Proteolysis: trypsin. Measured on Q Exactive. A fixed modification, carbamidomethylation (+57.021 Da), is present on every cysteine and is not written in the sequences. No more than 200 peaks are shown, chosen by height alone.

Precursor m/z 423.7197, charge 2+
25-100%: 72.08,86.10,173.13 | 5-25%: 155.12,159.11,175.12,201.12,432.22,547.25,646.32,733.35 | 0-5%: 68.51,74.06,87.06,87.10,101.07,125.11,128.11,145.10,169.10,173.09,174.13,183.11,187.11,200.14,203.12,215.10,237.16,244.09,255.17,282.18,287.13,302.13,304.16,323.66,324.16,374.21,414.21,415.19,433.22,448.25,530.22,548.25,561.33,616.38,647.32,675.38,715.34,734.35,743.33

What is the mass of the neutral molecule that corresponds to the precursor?
Evaluating 2 × (m/z − 1.00728) gives 845.425 Da.

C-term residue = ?
The residue is arginine (R).

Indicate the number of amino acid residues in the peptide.
A total of 7 residues.

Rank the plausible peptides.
{"LSVDQER": "99%"}

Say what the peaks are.
72.08 (imm V) | 86.10 (imm L/I) | 87.10 (imm L/I iso1) | 101.07 (imm Q) | 159.11 (internal SV-CO) | 169.10 (internal SV-H2O) | 173.13 (a2) | 174.13 (a2 iso1) | 175.12 (y1) | 183.11 (b2-H2O) | 187.11 (internal SV) | 201.12 (b2) | 215.10 (internal VD) | 244.09 (internal DQ) | 282.18 (b3-H2O) | 287.13 (y2-NH3) | 302.13 (internal SVD) | 304.16 (y2) | 323.66 (y5(2+)) | 324.16 (y5(2+) iso1) | 414.21 (y3-H2O) | 415.19 (y3-NH3) | 432.22 (y3) | 433.22 (y3 iso1) | 530.22 (y4-NH3) | 547.25 (y4) | 548.25 (y4 iso1) | 646.32 (y5) | 647.32 (y5 iso1) | 715.34 (y6-H2O) | 733.35 (y6) | 734.35 (y6 iso1)

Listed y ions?
y1, y2, y3, y4, y5 and y6.